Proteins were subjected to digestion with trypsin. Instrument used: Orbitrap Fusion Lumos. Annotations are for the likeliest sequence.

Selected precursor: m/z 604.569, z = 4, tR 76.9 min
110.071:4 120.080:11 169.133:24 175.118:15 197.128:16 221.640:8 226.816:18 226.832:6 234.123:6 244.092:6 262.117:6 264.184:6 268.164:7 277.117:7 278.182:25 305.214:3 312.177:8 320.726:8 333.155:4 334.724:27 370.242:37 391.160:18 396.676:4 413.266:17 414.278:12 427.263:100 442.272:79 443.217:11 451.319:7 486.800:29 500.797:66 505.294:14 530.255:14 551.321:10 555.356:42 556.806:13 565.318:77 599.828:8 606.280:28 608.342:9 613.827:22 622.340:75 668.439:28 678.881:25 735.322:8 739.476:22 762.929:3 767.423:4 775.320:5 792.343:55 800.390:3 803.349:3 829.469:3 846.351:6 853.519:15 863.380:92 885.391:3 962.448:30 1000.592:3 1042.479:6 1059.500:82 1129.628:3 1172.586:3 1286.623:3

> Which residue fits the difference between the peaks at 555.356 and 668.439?
Observed 113.083, residue mass 113.084, matched to leucine or isoleucine (L/I).

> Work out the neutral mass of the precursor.
2414.247 Da, calculated as (m/z − 1.00728) × 4.

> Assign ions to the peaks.
175.118 [y1], 312.177 [y2], 443.217 [y3], 606.280 [y4], 735.322 [y5], 792.343 [y6], 396.676 [y6^2+], 863.380 [y7], 962.448 [y8], 1059.500 [y9], 530.255 [y9^2+], 1172.586 [y10], 1286.623 [y11], 442.272 [b1], 221.640 [b1^2+], 555.356 [b2], 278.182 [b2^2+], 668.439 [b3], 334.724 [b3^2+], 739.476 [b4], 370.242 [b4^2+], 853.519 [b5], 427.263 [b5^2+], 1000.592 [b6], 500.797 [b6^2+], 1129.628 [b7], 565.318 [b7^2+], 622.340 [b8^2+], 678.881 [b9^2+], 775.320 [y6-17], 846.351 [y7-17], 1042.479 [y9-17], 556.806 [b7-17^2+], 613.827 [b8-17^2+], 414.278 [a1], 169.133 [int. PV-28], 197.128 [int. PV], 234.123 [int. NF-28], 244.092 [int. EN], 262.117 [int. NF], 268.164 [int. PVA], 277.117 [int. FE], 333.155 [int. ANF], 391.160 [int. NFE], 110.071 [imm(H)], 120.080 [imm(F)], 305.214 [cleaved tag]

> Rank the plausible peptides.
(tmtpro)-HILANFENLPVAGEYMHR
Estimated confidence: 99%

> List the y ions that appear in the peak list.
y1, y2, y3, y4, y5, y6, y7, y8, y9, y10 and y11.

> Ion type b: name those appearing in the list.
b1, b2, b3, b4, b5, b6, b7, b8 and b9.

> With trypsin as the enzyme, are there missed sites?
Missed cleavages: none.

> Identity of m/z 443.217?
At m/z 443.217 the ion is y3, which denotes the last 3 residues (MHR), charge 1+.